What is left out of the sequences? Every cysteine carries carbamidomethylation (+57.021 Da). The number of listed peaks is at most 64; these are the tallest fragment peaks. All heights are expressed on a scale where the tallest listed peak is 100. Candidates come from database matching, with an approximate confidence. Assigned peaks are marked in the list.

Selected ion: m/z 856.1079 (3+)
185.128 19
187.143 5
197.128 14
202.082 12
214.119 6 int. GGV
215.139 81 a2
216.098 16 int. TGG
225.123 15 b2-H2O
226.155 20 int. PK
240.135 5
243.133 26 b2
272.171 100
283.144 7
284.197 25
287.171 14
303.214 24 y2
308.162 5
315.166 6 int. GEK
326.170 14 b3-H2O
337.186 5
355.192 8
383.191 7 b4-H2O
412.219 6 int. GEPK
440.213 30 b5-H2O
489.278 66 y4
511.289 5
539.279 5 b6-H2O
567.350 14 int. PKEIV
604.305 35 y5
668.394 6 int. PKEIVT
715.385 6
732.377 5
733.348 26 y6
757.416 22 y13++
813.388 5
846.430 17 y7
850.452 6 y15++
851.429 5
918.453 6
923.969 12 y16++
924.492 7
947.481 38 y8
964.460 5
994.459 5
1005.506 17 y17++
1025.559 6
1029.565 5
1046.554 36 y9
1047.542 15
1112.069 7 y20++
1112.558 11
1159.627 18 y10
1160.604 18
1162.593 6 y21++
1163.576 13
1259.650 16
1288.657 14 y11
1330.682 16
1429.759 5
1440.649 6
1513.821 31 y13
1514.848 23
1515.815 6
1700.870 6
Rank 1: ELTGGVYFGEPKEIVTLEN(deam)GEKR (99%)
Elemental formula: C114H180N28O39
Theoretical neutral mass: 2565.2962 Da
Explained intensity: 60%
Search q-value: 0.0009

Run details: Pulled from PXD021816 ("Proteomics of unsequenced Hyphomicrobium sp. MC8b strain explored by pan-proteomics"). The sample under study is from Hyphomicrobium sp. MC8b. Digestion of the proteins employed trypsin. Instrument | Q Exactive HF.